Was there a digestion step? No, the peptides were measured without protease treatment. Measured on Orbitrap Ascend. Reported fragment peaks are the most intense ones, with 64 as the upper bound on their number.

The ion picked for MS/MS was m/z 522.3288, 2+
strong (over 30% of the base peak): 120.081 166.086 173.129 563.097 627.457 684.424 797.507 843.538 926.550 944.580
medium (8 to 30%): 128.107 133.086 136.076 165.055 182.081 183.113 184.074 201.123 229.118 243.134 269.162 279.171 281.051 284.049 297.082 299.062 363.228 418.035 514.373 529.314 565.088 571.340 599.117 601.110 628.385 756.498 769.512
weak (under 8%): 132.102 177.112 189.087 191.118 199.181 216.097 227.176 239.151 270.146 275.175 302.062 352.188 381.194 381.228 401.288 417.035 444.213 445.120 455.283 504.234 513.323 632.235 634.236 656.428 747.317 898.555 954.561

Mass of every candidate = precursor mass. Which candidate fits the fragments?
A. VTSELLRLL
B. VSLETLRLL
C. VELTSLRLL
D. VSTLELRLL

Candidate A. Looking at matched b and y ions, we get 8 for A, 4 for B, 5 for C and 5 for D.

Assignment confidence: very high, 99%
Peak annotations: 843.538 (y7) | 173.129 (a2) | 944.580 (y8) | 627.457 (y5) | 201.123 (b2) | 756.498 (y6) | 514.373 (y4) | 183.113 (b2-H2O) | 401.288 (y3) | 132.102 (y1) | 513.323 (prec-H2O²⁺) | 227.176 (y2-H2O) | 270.146 (b3-H2O)